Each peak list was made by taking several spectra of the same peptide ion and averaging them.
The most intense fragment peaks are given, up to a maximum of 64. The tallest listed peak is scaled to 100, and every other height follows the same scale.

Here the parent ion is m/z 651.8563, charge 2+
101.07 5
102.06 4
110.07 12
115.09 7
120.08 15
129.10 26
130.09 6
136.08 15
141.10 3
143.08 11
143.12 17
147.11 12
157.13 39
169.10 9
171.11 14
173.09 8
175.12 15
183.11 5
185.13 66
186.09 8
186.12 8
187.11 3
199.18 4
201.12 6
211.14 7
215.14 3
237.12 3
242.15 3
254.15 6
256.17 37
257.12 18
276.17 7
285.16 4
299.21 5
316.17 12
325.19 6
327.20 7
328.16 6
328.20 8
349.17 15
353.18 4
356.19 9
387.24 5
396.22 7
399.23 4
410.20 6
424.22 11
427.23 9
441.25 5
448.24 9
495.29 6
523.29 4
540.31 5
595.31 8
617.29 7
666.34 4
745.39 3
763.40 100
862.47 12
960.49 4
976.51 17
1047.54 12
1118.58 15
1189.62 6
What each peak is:
349.17  y3
448.24  y4
595.31  y5
666.34  y6
763.40  y7
862.47  y8
976.51  y9
1047.54  y10
1118.58  y11
1189.62  y12
185.13  b2
256.17  b3
327.20  b4
441.25  b5
540.31  b6
187.11  y1-H2O
745.39  y7-H2O
424.22  b5-NH3
523.29  b6-NH3
157.13  a2
299.21  a4
115.09  internal AA-CO
141.10  internal PA-CO
143.08  internal AA
169.10  internal PA
186.09  internal AN
257.12  internal AAN
285.16  internal ANV
316.17  internal PAF
328.16  internal AAAN
356.19  internal AANV
120.08  imm F
Candidate: IAAANVPAFVSGK(cm)
Reliability: almost certain
PTMs: carboxymethylation on K13
Molecular formula: C59H95N15O18
Taxon: Escherichia coli
Order taken from the database: S11-K13

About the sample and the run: The material is from Escherichia coli. The fragmentation method was HCD.